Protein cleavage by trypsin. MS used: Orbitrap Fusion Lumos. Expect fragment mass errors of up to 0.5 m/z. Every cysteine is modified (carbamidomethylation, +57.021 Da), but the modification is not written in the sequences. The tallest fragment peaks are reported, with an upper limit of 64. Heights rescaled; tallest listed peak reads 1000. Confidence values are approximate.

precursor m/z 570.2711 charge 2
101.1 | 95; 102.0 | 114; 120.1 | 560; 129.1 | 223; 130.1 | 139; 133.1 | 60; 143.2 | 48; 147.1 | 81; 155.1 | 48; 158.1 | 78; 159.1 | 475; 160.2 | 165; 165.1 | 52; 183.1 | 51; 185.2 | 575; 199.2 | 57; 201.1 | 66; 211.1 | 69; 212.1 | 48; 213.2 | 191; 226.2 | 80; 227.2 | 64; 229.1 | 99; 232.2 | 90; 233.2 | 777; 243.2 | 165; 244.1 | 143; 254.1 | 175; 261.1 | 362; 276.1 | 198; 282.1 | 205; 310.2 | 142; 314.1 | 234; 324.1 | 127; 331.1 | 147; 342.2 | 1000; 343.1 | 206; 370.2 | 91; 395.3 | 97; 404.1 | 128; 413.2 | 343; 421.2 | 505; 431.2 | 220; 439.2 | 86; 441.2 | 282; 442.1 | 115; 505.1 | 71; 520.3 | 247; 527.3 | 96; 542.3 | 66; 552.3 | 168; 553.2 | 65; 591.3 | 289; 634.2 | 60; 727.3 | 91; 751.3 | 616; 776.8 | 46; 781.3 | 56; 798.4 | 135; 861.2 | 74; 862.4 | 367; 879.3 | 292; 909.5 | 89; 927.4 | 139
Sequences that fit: {"LFQCAVCNK": 0.99}
Chemical formula: C48H78N14O14S2; Theoretical neutral mass: 1138.5263 Da; Intensity explained: 35%; Bond coverage: 5 of 8; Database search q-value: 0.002; Observed mass: 1138.528 Da; Stretches of unproven order: L1-Q3, C7-N8
Fragment matches:
immonium F	120.1
y1-H2O	129.1
y1	147.1
a2	233.2
b2-H2O or y2-H2O	243.2
y2 or b2	261.1
y3-NH3	404.1
y3	421.2
y4	520.3
y5	591.3
y6	751.3
y7 or b7	879.3